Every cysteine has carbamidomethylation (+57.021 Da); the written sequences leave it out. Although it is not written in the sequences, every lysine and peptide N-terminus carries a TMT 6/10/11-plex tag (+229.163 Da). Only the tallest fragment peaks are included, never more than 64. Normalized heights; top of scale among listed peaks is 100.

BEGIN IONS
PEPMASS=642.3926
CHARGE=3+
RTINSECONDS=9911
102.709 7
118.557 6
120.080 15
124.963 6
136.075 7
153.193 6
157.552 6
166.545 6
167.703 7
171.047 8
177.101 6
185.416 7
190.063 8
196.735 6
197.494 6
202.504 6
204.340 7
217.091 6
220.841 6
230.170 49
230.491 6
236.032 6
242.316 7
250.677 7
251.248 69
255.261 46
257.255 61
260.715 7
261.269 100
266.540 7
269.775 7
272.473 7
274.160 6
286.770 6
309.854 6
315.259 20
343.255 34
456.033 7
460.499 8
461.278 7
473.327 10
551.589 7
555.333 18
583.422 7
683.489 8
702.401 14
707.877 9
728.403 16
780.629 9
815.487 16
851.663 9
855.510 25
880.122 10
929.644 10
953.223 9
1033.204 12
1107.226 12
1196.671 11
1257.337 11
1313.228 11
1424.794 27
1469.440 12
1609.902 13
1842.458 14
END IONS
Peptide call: LPDFLVRPDLGPK
Reliability: near certain, 99%
Runners-up: none
PTMs: only the fixed ones
Elemental formula: C85[13C]8H151N19[15N]2O22
Explained intensity: 22%
Bond coverage: 6 of 12
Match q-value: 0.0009
Observed mass: 1924.156 Da
Peak labels:
intact tag	230.170
b(1)	343.255
y(6)	855.510
a(1)	315.259
b(3)	555.333
b(5)	815.487
imm. F	120.080
b(4)	702.401
y(2)	473.327

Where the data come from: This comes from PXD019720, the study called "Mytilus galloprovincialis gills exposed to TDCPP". Sample: Mytilus galloprovincialis. Conditions of this sample: run type: fraction series; material: gills; mixed conditions: control, solvent control (acetone) and TDCPP 10 µg/L at 7 and 28 days; extract: high pH reversed-phase peptide fraction; fraction: fraction 7. Proteins were proteolysed with trypsin. Mass spectrometer used: LTQ Orbitrap Elite.